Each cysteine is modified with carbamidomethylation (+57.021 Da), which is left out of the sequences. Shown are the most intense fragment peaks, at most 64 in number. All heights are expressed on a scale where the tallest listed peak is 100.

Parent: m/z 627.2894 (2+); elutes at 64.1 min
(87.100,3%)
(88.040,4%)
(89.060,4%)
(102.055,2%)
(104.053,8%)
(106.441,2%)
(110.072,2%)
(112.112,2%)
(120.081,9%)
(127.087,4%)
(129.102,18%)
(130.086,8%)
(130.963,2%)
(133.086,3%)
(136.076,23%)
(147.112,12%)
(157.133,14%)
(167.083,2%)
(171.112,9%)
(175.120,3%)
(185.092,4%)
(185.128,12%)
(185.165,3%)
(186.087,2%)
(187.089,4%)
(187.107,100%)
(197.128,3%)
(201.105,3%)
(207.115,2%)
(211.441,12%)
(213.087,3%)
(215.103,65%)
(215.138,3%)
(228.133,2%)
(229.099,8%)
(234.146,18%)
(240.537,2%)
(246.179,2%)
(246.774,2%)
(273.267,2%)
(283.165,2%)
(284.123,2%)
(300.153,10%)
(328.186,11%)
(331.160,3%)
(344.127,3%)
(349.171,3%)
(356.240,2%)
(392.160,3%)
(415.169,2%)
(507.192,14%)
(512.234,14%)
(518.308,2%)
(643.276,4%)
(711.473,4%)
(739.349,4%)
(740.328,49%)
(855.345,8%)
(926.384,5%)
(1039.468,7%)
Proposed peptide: DVLADPMYN[+0.9840]SK
Estimated confidence: secure, 99%
Other possibilities: none close
Formula: C54H84N12O20S
Calculated mass: 1252.5646 Da
Share of listed intensity explained: 81%
Cleavages seen: 9 of 10
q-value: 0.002
Observed mass: 1252.564 Da
Residues whose order the peaks leave open: D1-V2
Fragment assignments: 88.040 (a1), 104.053 (M immonium), 129.102 (y1-H2O), 130.086 (y1-NH3), 136.076 (Y immonium), 147.112 (y1), 157.133 (int(LA-CO)), 185.092 (int(DP-CO)), 185.128 (int(LA)), 187.107 (a2), 201.105 (int(PM-CO)), 213.087 (int(DP)), 215.103 (b2), 229.099 (int(PM)), 234.146 (y2), 284.123 (int(ADP)), 300.153 (int(LAD)), 328.186 (b3), 331.160 (y3-H2O), 344.127 (int(DPM)), 349.171 (y3), 392.160 (int(PMY)), 507.192 (int(DPMY)), 512.234 (y4), 643.276 (y5), 740.328 (y6), 855.345 (y7), 926.384 (y8), 1039.468 (y9)

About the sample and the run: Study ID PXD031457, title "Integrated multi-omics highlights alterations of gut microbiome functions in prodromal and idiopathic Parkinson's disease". Experimental condition: organism: human gut metagenome; material: feces; clinical group: idiopathic REM sleep behaviour disorder. Digestion enzyme: trypsin. The measurements were made on Q Exactive HF.